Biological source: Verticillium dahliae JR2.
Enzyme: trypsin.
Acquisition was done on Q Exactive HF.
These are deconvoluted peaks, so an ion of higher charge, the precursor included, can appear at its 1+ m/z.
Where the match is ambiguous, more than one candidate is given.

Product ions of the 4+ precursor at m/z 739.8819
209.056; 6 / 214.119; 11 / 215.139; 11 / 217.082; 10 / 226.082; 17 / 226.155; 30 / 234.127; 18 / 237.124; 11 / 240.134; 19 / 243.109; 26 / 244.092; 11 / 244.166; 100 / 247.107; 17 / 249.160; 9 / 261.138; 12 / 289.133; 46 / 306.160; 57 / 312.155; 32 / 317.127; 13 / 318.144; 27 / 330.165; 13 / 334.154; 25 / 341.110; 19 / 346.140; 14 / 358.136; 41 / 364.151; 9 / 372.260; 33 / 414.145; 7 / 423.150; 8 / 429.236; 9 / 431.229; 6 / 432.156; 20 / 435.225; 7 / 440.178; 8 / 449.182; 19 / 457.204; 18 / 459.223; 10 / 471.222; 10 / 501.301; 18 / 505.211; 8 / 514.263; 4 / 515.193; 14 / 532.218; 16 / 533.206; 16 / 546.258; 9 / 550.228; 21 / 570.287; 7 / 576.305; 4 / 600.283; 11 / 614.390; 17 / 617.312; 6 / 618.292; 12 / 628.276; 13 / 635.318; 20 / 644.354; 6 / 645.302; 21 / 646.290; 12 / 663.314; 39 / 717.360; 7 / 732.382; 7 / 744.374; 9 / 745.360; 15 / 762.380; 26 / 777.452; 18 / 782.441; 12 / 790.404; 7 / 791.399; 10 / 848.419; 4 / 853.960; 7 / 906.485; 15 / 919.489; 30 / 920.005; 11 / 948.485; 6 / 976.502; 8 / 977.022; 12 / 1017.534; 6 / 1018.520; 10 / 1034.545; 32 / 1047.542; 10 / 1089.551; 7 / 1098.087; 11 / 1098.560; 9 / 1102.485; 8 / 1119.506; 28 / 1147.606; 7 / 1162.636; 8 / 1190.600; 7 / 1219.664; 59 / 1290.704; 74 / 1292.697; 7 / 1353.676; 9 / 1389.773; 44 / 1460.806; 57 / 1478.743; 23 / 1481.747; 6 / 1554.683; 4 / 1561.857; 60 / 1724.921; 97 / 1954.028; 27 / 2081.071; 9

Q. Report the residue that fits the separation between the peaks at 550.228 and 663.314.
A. The two peaks differ by 113.086; this matches leucine or isoleucine (L/I), residue mass 113.084.

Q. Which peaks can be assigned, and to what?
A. 214.119 is internal VN; 215.139 is internal TI; 217.082 is internal DT; 226.155 is y2-18; 243.109 is internal NQ; 244.092 is internal QD; 244.166 is y2; 306.160 is a2; 312.155 is internal DTI-18; 330.165 is internal DTI; 334.154 is b2; 346.140 is internal FDT-18; 358.136 is internal NQD; 364.151 is internal FDT; 372.260 is y3; 429.236 is internal DTIV; 435.225 is internal YTAV; 449.182 is b3; 457.204 is internal VNQD; 471.222 is internal NQDI; 501.301 is y4; 532.218 is b4-18; 550.228 is b4; 614.390 is y5; 635.318 is a5; 645.302 is b5-18; 663.314 is b5; 732.382 is y19^3+; 744.374 is b6-18; 762.380 is b6; 777.452 is y6; 853.960 is y15-18^2+; 906.485 is y7; 977.022 is y17^2+; 1017.534 is y8-17; 1034.545 is y8; 1089.551 is y19-17^2+; 1102.485 is b9-17; 1119.506 is b9; 1147.606 is y20^2+; 1162.636 is y9; 1219.664 is y10; 1290.704 is y11; 1389.773 is y12; 1460.806 is y13; 1561.857 is y14; 1724.921 is y15; 2081.071 is y18

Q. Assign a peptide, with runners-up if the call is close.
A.
1) WFDTIVNQDIYTAVAGKQEYLEKPK (high)

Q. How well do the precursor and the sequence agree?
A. Against the calculated m/z of 739.8827, the error is -1.1 ppm.

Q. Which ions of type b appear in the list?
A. b2, b3, b4, b5, b6 and b9.